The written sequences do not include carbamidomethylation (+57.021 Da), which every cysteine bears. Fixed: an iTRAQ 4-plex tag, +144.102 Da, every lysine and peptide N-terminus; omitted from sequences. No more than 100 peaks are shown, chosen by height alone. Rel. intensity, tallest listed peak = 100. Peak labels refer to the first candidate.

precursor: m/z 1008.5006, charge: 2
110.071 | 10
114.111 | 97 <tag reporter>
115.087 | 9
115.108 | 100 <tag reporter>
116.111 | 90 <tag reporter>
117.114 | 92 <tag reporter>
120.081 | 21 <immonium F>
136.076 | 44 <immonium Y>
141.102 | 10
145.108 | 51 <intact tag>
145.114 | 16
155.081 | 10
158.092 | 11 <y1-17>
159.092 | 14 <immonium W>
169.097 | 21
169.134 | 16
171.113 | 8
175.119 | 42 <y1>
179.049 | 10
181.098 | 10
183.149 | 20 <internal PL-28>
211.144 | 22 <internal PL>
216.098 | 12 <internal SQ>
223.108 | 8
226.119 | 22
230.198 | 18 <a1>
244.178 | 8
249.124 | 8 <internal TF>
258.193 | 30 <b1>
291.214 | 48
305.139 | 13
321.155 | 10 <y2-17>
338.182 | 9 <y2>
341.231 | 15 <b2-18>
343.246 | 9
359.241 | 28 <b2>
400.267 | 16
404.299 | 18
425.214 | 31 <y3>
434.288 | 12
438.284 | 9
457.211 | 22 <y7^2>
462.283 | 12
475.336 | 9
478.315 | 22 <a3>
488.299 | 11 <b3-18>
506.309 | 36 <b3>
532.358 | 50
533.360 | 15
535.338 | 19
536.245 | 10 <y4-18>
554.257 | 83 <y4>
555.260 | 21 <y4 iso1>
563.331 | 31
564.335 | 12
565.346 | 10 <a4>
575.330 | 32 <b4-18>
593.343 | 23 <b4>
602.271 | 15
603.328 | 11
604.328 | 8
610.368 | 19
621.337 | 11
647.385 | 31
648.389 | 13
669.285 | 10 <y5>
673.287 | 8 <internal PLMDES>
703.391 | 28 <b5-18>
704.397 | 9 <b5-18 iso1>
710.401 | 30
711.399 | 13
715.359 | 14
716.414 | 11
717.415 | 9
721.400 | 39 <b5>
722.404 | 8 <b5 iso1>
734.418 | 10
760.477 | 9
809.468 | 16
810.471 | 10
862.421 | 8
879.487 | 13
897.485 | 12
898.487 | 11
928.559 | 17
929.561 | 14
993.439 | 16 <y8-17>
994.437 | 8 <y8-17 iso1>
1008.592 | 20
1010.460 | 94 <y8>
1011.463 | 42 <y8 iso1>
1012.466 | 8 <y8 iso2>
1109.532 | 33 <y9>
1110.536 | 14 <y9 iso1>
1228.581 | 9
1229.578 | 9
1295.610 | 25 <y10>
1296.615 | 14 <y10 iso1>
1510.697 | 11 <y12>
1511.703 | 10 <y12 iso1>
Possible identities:
- ITFSQWVPLMDESYR (prob. 0.99)
Modifications: only the fixed ones | Protein: Bifunctional epoxide hydrolase 2 (Ephx2, P34914) | Species: Mus musculus | Residues the ladder does not order: L9-M10

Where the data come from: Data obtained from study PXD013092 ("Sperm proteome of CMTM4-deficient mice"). Organism: Mus musculus. Recorded for this sample: material: sperm; itraq mix: Cmtm4 knockout and wild type. Enzymatic digestion was performed using trypsin. The mass spectrometer was Q Exactive.